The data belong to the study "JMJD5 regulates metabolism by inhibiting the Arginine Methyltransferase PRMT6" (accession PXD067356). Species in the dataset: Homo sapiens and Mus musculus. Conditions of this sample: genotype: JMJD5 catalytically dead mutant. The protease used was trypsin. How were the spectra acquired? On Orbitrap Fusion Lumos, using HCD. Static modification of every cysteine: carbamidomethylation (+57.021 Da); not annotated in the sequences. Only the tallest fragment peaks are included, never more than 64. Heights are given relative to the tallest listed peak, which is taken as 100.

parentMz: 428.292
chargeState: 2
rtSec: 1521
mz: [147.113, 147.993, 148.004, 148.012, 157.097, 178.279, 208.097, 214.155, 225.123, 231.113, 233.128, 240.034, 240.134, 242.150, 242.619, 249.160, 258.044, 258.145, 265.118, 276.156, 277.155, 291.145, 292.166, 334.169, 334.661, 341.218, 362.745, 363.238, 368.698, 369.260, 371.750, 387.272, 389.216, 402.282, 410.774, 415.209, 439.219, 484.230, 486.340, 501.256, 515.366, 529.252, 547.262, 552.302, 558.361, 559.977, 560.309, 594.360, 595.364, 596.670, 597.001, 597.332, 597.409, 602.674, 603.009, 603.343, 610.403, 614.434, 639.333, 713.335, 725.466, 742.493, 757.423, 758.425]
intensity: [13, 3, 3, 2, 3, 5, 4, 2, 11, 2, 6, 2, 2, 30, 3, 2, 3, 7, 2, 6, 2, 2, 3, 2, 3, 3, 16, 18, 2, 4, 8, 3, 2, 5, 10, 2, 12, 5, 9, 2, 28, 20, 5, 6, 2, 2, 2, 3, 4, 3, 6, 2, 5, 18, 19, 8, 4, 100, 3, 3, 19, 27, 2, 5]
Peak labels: 147.113 y1 +K, 402.282 y3 +RV, 515.366 y4 +L, 614.434 y5 +V, 742.493 y6 +Q, 371.750 y6^2, 242.150 b2 +LQ, 341.218 b3 +V, 610.403 b5 +LR, 597.409 y5-NH3, 725.466 y6-NH3, 363.238 y6-NH3^2, 225.123 b2-NH3, 214.155 a2, 369.260 int. VLR
Ranked matches:
- LQVLRVK (near certain, 99%)
Formula: C39H74N12O9; Share of listed intensity explained: 53%; Bonds covered: 6 of 6; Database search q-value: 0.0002; Protein's organism: Homo sapiens; Precursor neutral mass: 854.569 Da; Residues whose order the peaks leave open: none
Apparently also in the isolation window: EFRNPSIYEK (3+, m/z 428.22): 276.156 y2, 439.219 y3, 547.262 b4, 552.302 y4, 639.333 y5